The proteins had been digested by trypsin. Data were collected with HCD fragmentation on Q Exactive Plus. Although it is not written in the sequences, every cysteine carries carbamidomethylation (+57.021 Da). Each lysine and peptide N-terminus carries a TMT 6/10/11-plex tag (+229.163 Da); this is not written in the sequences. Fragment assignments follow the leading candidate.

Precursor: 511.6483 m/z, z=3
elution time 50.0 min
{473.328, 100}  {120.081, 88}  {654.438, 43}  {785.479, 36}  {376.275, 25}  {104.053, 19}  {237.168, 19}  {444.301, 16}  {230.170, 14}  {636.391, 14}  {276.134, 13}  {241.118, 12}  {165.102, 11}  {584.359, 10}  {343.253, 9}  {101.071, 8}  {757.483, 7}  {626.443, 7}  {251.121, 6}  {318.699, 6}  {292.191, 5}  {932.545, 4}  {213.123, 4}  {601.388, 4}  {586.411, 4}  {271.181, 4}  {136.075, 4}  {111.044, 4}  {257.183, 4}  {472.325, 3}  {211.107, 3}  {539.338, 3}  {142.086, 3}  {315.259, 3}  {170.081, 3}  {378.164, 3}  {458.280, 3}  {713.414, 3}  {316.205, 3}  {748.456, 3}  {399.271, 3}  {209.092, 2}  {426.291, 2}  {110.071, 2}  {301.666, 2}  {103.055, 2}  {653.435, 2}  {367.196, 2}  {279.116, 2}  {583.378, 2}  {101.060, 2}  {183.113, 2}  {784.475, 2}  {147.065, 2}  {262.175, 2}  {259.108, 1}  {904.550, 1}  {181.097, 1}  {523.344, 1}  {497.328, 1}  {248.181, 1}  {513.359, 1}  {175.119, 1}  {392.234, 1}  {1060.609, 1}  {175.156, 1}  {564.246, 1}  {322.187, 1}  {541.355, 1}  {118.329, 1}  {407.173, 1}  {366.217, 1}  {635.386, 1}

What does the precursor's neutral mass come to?
By the relation M = (m/z − 1.00728) × 3, M is 1531.923 Da.

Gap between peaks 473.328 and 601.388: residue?
The gap comes to 128.060. The residue that fits is glutamine (Q), residue mass 128.059.

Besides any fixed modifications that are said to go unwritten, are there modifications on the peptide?
Modifications to report: none.

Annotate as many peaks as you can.
101.07	immonium Q
104.05	immonium M
120.08	immonium F
230.17	intact tag
237.17	y2²⁺
251.12	internal MF-CO
276.13	internal FQ
279.12	internal MF
315.26	a1
343.25	b1
366.22	y4-NH3²⁺
376.28	y1
407.17	internal MFQ
426.29	b2-H2O
444.30	b2
473.33	y2
513.36	a3
523.34	b3-H2O
541.36	b3
583.38	y3-H2O
584.36	y3-NH3
601.39	y3
626.44	a4
654.44	b4
748.46	y4
757.48	a5
785.48	b5
904.55	a6
932.55	b6
1060.61	b7

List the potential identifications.
ITPLMFQPK (prob. 99%)

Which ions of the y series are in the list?
y1, y2, y3 and y4.

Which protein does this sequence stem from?
DUF1214 domain-containing protein (E8L03_07225, A0ABX6NKZ0), residues 259 to 267 (other genes whose proteins hold it: 1).

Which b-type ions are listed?
b1, b2, b3, b4, b5, b6 and b7.

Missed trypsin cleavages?
No site was missed.